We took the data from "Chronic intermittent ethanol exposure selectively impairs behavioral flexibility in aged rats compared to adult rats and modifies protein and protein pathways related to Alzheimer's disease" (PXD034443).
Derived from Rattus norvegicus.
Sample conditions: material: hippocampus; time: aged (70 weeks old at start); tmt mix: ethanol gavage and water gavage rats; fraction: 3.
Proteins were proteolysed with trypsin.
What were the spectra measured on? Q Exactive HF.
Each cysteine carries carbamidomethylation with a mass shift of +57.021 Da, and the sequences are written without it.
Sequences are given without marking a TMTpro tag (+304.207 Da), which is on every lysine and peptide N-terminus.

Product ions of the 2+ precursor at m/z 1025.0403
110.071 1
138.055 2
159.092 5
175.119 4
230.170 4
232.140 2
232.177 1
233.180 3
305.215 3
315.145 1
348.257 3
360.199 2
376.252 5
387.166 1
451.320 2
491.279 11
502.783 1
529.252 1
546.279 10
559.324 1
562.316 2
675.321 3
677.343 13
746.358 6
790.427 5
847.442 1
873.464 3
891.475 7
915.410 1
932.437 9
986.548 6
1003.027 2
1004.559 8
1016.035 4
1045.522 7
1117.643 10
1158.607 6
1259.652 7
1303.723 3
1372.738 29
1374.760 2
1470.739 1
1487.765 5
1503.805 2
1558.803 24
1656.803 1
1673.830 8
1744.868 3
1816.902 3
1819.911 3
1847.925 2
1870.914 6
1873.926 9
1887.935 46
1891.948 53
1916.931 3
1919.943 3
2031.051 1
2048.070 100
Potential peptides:
1. ADADLTLLWAEWQGR - near certain
Monoisotopic mass: 2048.0652 Da
Neutral mass: 2048.066 Da
Order not fixed by the main ion series: none
Labelled peaks:
| m/z | ion |
|---|---|
| 159.092 | Imm-W |
| 175.119 | y1 |
| 232.140 | y2 |
| 305.215 | whole tag |
| 315.145 | int. WQ |
| 348.257 | a1 |
| 360.199 | y3 |
| 376.252 | b1 |
| 387.166 | int. WAE |
| 491.279 | b2 |
| 529.252 | y4-NH3 |
| 546.279 | y4 |
| 562.316 | b3 |
| 675.321 | y5 |
| 677.343 | b4 |
| 746.358 | y6 |
| 790.427 | b5 |
| 873.464 | b6-H2O |
| 891.475 | b6 |
| 915.410 | y7-NH3 |
| 932.437 | y7 |
| 986.548 | b7-H2O |
| 1004.559 | b7 |
| 1016.035 | p-H2O^2 |
| 1045.522 | y8 |
| 1117.643 | b8 |
| 1158.607 | y9 |
| 1259.652 | y10 |
| 1303.723 | b9 |
| 1372.738 | y11 |
| 1374.760 | b10 |
| 1470.739 | y12-NH3 |
| 1487.765 | y12 |
| 1503.805 | b11 |
| 1558.803 | y13 |
| 1656.803 | y14-NH3 |
| 1673.830 | y14 |